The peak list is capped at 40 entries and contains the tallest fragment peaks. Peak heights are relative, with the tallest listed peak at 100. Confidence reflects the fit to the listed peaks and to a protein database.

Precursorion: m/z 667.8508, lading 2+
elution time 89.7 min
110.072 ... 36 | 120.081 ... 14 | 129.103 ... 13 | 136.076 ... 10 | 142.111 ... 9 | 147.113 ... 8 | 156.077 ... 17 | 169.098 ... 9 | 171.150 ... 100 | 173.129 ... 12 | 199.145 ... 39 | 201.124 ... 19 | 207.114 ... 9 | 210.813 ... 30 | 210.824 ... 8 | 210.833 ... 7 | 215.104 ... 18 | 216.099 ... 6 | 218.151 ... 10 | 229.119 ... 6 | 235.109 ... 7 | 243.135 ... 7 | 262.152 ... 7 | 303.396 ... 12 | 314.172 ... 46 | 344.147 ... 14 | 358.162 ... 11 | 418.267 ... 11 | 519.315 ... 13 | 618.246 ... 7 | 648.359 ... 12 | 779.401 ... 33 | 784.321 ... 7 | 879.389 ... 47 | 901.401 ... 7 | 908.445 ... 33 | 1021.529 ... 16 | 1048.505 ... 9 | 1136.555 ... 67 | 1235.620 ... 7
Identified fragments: 147.113 y1 +K | 218.151 y2 +A | 418.267 y4 +TV | 519.315 y5 +T | 648.359 y6 +E | 779.401 y7 +M | 908.445 y8 +E | 1021.529 y9 +L | 1136.555 y10 +D | 1235.620 y11 +V | 199.145 b2 +VV | 314.172 b3 +D | 129.103 y1-18 | 201.124 y2-17 | 171.150 a2 | 215.104 internal-VD | 229.119 internal-DL | 243.135 internal-LE | 358.162 internal-DLE
Peptide call: VVDLEMETTVAK
Confidence in the match: near certain
Mass error: +5.3 ppm
Explained intensity: 62%
Cleavages seen: 10 of 11
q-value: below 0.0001
Order not shown by the fragments: T9-V10

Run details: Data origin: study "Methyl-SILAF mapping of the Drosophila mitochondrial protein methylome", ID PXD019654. Sample from Drosophila melanogaster. Digested with trypsin. Fragmentation type: HCD.